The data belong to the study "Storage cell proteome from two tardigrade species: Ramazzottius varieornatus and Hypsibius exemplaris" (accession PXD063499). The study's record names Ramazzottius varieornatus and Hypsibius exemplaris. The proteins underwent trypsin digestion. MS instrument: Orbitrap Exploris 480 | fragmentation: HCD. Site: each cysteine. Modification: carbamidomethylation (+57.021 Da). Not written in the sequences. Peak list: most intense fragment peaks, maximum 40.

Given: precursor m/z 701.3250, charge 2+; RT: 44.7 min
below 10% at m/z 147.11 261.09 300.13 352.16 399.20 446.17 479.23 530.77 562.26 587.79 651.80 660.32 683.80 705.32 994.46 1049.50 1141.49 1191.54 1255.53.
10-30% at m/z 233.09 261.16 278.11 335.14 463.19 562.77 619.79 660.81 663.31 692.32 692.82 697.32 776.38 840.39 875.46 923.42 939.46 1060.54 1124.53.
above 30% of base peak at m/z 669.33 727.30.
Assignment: YNGQVLPEAM(+15.99)NK with a sodium ion in place of a proton (+21.982 Da) (unlocalised)
Probability: 0.90
Taxon: Ramazzottius varieornatus
Assignments: 147.11 = y1; 261.16 = y2; 479.23 = y4; 727.30 = y6; 840.39 = y7; 939.46 = y8; 1124.53 = y10; 562.77 = y10 2+; 619.79 = y11 2+; 278.11 = b2; 335.14 = b3; 463.19 = b4; 562.26 = b5; 923.42 = b8; 994.46 = b9; 1141.49 = b10; 1255.53 = b11; 663.31 = y6-CH4SO; 875.46 = y8-CH4SO; 1049.50 = y9-H2O; 1060.54 = y10-CH4SO; 530.77 = y10-CH4SO 2+; 587.79 = y11-CH4SO 2+; 261.09 = b2-NH3; 446.17 = b4-NH3; 1191.54 = b11-CH4SO; 669.33 = precursor-CH4SO 2+; 692.32 = precursor-H2O 2+; 692.82 = precursor-NH3 2+; 300.13 = internal NGQ; 399.20 = internal NGQV